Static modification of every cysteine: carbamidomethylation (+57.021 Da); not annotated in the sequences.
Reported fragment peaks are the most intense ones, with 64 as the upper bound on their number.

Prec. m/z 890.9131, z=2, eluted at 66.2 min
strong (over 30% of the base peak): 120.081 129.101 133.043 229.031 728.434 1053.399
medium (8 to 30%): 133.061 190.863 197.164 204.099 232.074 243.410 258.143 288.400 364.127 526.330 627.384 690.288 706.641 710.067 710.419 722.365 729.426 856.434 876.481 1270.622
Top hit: KGLNLTTPGESDGFCAN (confidence 0.90)
Formula: C74H117N21O28S
Precursor error: +1.1 ppm
Bonds covered: 7 of 16
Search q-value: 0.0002
Protein: Coronin-7 (CORO7, P57737)
Protein's organism: Homo sapiens
Observed mass: 1779.812 Da
Order not shown by the fragments: K1-L5, P8-G13
Peak assignments:
y1	133.061
y2	204.099
y3	364.127
y10	1053.399
b5	526.330
b6	627.384
b7	728.434
b13	1270.622
b7-H2O	710.419
internal CA	232.074
imm(F)	120.081
imm(C(cam))	133.043

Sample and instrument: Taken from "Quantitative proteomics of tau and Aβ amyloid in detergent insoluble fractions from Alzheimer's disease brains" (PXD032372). The sample derives from Homo sapiens. Peptides were produced with Lys-N as the protease. Spectra were recorded on Orbitrap Eclipse using HCD fragmentation.